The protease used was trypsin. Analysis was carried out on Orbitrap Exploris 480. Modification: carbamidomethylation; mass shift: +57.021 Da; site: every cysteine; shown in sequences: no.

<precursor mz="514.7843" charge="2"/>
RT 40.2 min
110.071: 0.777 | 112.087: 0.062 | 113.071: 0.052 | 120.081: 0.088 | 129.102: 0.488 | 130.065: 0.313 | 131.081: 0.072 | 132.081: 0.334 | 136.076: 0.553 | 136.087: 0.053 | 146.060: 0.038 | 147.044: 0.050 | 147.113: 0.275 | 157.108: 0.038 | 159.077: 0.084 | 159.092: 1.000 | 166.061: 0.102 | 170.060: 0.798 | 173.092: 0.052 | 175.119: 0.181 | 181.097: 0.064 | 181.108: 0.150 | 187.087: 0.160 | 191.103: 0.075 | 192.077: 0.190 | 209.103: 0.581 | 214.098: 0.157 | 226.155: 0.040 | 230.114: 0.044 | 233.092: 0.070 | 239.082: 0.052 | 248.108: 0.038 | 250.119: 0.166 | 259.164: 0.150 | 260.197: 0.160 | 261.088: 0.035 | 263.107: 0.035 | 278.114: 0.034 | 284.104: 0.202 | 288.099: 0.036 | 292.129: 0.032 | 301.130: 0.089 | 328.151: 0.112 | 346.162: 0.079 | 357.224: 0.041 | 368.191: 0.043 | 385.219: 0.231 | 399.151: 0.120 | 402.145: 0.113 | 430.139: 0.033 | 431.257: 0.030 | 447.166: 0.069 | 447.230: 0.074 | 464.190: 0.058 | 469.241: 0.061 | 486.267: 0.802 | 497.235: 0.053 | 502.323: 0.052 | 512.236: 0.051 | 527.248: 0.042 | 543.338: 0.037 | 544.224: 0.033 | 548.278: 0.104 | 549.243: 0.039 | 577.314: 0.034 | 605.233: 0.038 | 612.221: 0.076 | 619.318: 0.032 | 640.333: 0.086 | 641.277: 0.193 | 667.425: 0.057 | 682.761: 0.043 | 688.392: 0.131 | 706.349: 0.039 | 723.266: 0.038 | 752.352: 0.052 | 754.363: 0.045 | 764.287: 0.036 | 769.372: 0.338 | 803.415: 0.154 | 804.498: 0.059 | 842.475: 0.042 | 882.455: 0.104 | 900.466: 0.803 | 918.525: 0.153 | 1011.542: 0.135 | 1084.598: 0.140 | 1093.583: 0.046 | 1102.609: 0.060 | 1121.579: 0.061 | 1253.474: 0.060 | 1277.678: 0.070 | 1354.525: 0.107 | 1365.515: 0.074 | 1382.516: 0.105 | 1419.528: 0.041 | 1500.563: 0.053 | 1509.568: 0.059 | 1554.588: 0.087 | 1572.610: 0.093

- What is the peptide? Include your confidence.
  KPDGEIEIK [0.99]

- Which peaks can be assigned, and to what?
  y1 147.113 | y2 260.197 | y4 502.323 | y6 688.392 | y7 803.415 | y8 900.466 | b2 226.155 | b5 527.248 | b6 640.333 | b7 769.372 | b8 882.455 | y1-H2O 129.102 | b7-NH3 752.352